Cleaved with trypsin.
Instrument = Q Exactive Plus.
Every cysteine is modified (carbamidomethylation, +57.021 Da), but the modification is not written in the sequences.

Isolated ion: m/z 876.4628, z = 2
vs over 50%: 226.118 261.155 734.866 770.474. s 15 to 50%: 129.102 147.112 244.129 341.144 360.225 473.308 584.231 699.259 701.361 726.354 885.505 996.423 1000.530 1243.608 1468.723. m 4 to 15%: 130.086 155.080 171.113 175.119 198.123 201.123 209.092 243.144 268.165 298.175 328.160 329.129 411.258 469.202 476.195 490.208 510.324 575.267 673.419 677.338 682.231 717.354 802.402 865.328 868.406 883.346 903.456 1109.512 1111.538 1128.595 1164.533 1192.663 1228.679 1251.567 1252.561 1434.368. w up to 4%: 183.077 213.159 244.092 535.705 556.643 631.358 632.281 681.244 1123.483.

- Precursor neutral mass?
  Taking the proton mass 1.00728 off the m/z and then multiplying by 2 gives 1750.911 Da.

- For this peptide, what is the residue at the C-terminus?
  Residue: lysine (K).

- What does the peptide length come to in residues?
  Peptide length = 16 residues.

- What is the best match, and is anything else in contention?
  LGLPQDQDDPSLLVNK (prob. 99%)

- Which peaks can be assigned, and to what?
  129.102: y1-18 | 130.086: y1-17 | 147.112: y1 | 171.113: b2 | 198.123: int. PQ-28 | 201.123: int. SL | 213.159: int. LV | 226.118: int. PQ | 243.144: y2-18 | 244.092: int. QD | 244.129: y2-17 | 261.155: y2 | 268.165: int. GLP | 298.175: int. PSL | 341.144: int. PQD | 360.225: y3 | 411.258: int. PSLL | 469.202: int. PQDQ | 473.308: y4 | 510.324: int. PSLLV | 584.231: int. PQDQD | 673.419: y6 | 677.338: y12-18^2 | 699.259: int. PQDQDD | 726.354: y13-17^2 | 734.866: y13^2 | 770.474: y7 | 885.505: y8 | 1000.530: y9 | 1128.595: y10 | 1243.608: y11 | 1468.723: y13